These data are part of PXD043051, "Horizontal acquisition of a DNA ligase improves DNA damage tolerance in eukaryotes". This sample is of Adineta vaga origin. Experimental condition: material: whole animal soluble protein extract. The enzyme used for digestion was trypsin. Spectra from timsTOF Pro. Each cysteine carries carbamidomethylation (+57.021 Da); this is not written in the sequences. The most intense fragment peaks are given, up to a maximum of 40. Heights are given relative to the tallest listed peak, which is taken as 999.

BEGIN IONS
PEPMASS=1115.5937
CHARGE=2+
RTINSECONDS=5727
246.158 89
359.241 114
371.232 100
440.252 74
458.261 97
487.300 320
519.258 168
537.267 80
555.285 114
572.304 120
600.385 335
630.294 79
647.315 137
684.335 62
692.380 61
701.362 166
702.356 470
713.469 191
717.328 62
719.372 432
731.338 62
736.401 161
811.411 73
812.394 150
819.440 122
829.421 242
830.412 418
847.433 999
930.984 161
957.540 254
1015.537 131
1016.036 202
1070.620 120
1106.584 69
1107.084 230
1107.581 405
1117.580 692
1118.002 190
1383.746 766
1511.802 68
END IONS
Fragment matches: y2 (246.158), y3 (359.241), b4 (371.232), b5-H2O (440.252), b5 (458.261), y4 (487.300), b6-NH3 (555.285), b6 (572.304), y5 (600.385), y12²⁺ (692.380), b7-H2O (701.362), b7-NH3 (702.356), y6 (713.469), b7 (719.372), y8 (957.540), y9 (1070.620), parent-NH3²⁺ (1107.084), parent-NH3²⁺ iso1 (1107.581), y12 (1383.746)
Ranked matches:
* SIGLSNFKPSEIDEILQIAR, probable, 90%
Mods: none
Chemical formula: C99H164N26O32
Calculated mass: 2229.2005 Da
Precursor mass error: -12.4 ppm
Bond coverage: 12 of 19
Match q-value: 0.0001
Observed mass: 2229.173 Da